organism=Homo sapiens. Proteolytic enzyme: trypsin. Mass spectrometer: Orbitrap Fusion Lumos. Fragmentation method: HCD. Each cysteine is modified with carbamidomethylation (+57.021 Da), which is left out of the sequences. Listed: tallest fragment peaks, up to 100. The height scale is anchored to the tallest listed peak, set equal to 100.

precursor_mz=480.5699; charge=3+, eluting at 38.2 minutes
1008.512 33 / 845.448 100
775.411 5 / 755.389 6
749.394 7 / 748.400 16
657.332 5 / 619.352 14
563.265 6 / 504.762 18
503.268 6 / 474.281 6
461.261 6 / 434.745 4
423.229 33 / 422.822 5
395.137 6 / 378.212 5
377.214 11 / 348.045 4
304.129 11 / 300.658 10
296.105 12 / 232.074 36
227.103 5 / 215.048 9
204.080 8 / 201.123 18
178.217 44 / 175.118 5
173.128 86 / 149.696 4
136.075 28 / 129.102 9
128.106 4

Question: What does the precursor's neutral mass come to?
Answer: The calculation (m/z − 1.00728) × 3 returns 1438.688 Da.

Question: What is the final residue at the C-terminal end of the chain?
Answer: Residue: arginine (R).

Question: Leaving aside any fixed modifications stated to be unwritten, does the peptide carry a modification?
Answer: Yes, the following: a diglycine remnant of ubiquitin on K8.

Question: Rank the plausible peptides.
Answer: TVACYPEK[+114.0429]TTR
Confidence in the match: 99%

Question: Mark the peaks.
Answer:
y6: 845.448
a2: 173.128
internal AC: 232.074
y6^2: 423.229
y7: 1008.512
imm. Y: 136.075
b2: 201.123
y7^2: 504.762
y5: 748.400
y4: 619.352
y3: 377.214
internal AC-28: 204.080
internal ACY: 395.137
y1: 175.118
internal PE: 227.103

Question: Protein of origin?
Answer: Sestrin-2 (SESN2, P58004), residues 427 to 437.

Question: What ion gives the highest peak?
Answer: Peak m/z 845.448 -> y6: the last 6 residues (PEKTTR), charge 1+.